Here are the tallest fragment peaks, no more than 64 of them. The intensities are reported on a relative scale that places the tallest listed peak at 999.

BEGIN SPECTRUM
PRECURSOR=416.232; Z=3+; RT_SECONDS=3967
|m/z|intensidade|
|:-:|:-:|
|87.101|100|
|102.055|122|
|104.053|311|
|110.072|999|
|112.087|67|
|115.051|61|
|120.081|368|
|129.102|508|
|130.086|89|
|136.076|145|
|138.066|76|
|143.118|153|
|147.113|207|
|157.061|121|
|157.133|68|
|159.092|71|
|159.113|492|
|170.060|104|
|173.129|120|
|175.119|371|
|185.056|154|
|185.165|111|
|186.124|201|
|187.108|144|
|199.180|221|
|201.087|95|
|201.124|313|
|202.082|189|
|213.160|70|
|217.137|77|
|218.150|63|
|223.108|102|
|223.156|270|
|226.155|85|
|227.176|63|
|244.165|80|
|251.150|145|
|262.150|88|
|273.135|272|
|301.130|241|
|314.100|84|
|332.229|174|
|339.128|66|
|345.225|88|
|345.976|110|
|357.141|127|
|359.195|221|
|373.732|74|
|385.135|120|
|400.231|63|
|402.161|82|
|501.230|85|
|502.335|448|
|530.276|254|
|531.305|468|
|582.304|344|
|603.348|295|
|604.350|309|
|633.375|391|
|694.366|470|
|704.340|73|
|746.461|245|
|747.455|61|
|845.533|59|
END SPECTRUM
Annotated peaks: {"immonium E": 102.055, "immonium M": 104.053, "y1-H2O": 129.102, "y1-NH3": 130.086, "y1": 147.113, "b2-NH3": 185.056, "b2": 202.082, "b3-NH3": 314.100, "y3": 332.229, "y7²⁺": 373.732, "b4-NH3": 385.135, "b4": 402.161, "b5": 501.230, "y5": 502.335, "y6": 633.375, "y7": 746.461, "y8": 845.533}
Top candidate: SNEAVLMGIGKK 99%
Mods: none; Molecular formula: C53H95N15O17S; Bonds covered: 7 of 11; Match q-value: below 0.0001; Protein: Eukaryotic translation initiation factor isoform 4E (EIF(ISO)4E, O04663); Location: 161-172; Organism: Arabidopsis thaliana; Observed mass: 1245.674 Da

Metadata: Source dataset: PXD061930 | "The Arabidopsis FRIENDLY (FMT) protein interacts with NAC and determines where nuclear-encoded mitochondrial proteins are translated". Sample species: Arabidopsis thaliana. Sample conditions: material: seedlings; time: 8 days growth, 6 h biotin labelling; medium: liquid medium; extract: streptavidin-purified biotinylated proteins, on-bead trypsin digest. Protease used: trypsin. What were the spectra measured on? Q Exactive Plus.